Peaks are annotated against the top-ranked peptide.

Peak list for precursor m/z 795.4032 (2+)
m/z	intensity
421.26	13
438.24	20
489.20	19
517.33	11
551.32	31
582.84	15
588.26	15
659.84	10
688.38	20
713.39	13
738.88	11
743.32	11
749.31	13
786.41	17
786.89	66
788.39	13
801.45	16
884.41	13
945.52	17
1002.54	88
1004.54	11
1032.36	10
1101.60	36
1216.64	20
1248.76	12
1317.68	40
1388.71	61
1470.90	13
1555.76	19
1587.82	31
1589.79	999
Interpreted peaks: 438.24 = y4; 489.20 = b5; 551.32 = y5; 588.26 = b6; 688.38 = y6; 786.41 = p-H2O++; 786.89 = p-NH3++; 801.45 = y7; 884.41 = b10-H2O; 945.52 = y9; 1002.54 = y10; 1101.60 = y11; 1216.64 = y12; 1317.68 = y13; 1388.71 = y14; 1589.79 = p
Interpretation: NSATDVGGSIHLFSGK
Est. probability: 99%
Calculated mass: 1588.7845 Da | Error: +4.6 ppm | Intensity explained: 88% | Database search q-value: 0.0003 | Order not fixed by the main ion series: N1-S2, G8-S9, F13-K16

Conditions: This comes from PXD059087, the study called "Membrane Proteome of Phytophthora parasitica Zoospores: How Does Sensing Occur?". Origin (species): Phytophthora nicotianae. Recorded for this sample: material: zoospore cell body membrane fraction; time: zoospore stage; medium: V8 liquid medium, then 2% water agar for 7 days, zoospores released in water; extract: membrane-enriched (Mem-PER), SDS-PAGE gel band in-gel tryptic digest. Proteins were subjected to digestion with trypsin. Spectra from timsTOF Pro.